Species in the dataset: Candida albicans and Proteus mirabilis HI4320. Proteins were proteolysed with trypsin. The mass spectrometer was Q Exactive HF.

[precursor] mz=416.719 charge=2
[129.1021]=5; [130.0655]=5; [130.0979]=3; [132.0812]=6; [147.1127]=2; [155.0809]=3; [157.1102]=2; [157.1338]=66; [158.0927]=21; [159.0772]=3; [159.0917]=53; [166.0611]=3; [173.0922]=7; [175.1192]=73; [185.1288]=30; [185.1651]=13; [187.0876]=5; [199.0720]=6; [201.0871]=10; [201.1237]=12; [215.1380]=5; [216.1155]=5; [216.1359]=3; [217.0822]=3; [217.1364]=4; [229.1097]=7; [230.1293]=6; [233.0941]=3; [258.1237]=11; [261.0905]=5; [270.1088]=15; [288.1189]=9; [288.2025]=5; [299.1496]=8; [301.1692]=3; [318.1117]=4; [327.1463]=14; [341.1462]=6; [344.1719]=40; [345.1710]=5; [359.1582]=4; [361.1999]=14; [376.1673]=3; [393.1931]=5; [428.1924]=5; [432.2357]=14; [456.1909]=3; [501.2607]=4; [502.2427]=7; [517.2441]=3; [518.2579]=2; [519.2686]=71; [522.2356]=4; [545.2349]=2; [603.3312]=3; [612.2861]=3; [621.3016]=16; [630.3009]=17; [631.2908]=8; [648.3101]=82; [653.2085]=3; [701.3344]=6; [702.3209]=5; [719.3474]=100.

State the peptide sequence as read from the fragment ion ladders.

The precursor at m/z 416.719 with charge 2+ has a neutral mass of 831.423 Da.

Reading the y ions from the C-terminus, with water plus a proton (19.018) as the start:
y1 175.1192: +156.1014 = R
y2 361.1999: +186.0807 = W
y3 432.2357: +71.0358 = A
y4 519.2686: +87.0329 = S
y5 648.3101: +129.0415 = E
y6 719.3474: +71.0373 = A
Delta mass, final y ion to intact peptide (MH+): 113.08 = L/I

The peptide matched here is IAESAWR; its mass is calculated as 831.424 Da. The steps do not tell L from I, so the letters chosen there are not shown by the ladders.

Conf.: 99%
Peak labels: {"175.1192": "y1", "361.1999": "y2", "432.2357": "y3", "519.2686": "y4", "648.3101": "y5", "719.3474": "y6", "185.1288": "b2", "157.1102": "y1-18", "158.0927": "y1-17", "344.1719": "y2-17", "501.2607": "y4-18", "502.2427": "y4-17", "630.3009": "y5-18", "631.2908": "y5-17", "701.3344": "y6-18", "702.3209": "y6-17", "157.1338": "a2", "159.0772": "internal SA", "173.0922": "internal AE-28", "199.0720": "internal ES-18", "201.0871": "internal AE", "217.0822": "internal ES", "230.1293": "internal AW-28", "258.1237": "internal AW", "270.1088": "internal AES-18", "288.1189": "internal AES", "359.1582": "internal AESA", "159.0917": "Imm-W"}